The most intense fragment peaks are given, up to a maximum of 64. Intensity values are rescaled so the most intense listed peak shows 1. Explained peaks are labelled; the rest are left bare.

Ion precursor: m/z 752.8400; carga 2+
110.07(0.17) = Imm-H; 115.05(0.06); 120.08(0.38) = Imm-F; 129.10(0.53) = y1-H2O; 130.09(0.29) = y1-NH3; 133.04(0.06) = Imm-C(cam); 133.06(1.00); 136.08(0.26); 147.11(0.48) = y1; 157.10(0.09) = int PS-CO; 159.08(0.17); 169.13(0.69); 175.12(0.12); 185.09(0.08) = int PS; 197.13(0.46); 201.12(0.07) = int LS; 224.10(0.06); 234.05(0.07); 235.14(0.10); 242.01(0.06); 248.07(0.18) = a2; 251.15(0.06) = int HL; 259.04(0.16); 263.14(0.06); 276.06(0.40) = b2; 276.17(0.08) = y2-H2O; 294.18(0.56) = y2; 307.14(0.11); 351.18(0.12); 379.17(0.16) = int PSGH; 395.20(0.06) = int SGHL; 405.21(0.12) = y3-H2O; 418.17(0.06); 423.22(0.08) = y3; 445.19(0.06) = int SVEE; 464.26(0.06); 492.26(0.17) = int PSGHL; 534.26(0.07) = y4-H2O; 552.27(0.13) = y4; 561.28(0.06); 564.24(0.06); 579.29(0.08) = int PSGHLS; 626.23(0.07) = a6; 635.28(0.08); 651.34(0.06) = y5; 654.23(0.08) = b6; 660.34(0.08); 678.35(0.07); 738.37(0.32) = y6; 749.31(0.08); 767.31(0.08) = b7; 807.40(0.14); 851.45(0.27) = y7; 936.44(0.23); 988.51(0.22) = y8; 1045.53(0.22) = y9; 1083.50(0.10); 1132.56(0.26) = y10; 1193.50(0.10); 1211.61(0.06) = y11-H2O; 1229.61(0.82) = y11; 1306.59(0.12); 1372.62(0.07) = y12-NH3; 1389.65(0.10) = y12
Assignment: DC[Carbamidomethyl]PSGHLSVEEFK
Confidence: confident
Mods: carbamidomethylation on C2 | Molecular formula: C64H97N17O23S | Theoretical neutral mass: 1503.6664 Da | Explained intensity: 60% | Order not fixed by the main ion series: none

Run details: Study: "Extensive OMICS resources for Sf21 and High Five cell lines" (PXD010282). Organisms in this study: Spodoptera frugiperda and Trichoplusia ni. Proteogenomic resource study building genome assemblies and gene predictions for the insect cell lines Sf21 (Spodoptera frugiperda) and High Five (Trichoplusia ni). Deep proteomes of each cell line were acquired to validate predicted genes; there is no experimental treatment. The sample: strain: Sf21; material: cells; extract: tryptic peptides, high pH reversed-phase prefractionated; method: MaxQuant Andromeda peak list, HCD FTMS. The protease here was trypsin. The peak lists were processed by MaxQuant, which moves fragments of known charge to their 1+ m/z.